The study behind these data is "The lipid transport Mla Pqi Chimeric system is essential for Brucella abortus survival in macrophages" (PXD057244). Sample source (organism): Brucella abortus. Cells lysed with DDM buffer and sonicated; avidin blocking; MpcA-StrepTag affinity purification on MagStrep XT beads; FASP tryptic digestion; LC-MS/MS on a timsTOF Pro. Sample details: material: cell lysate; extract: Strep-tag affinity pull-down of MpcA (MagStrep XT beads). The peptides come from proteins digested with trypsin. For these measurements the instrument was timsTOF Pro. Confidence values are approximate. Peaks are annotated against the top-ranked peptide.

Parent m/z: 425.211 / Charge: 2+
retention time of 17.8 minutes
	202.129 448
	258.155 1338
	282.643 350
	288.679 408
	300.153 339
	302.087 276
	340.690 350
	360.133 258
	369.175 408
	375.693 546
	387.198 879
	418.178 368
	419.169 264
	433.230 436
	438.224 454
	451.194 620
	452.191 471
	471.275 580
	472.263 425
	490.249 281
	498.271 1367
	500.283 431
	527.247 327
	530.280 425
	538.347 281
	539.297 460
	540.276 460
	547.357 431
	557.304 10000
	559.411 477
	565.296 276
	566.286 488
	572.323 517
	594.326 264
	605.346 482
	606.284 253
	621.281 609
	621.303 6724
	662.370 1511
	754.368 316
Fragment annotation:
| m/z | ion |
|---|---|
| 451.194 | y3+ +EM[Oxidation]R |
| 282.643 | y4++ +I |
| 621.303 | y5+ +G |
| 258.155 | y2-CH4SO+ |
| 387.198 | y3-CH4SO+ |
| 500.283 | y4-CH4SO+ |
| 557.304 | y5-CH4SO+ |
Sequences that fit:
* DIGIEM[Oxidation]R | 0.90
Elemental formula: C34H60N10O13S; Calculated monoisotopic mass: 848.4062 Da; Explained intensity: 57%; Bond coverage: 3 of 6; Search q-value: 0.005; Taxon: Brucella abortus; Order not shown by the fragments: D1-I2, E5-R7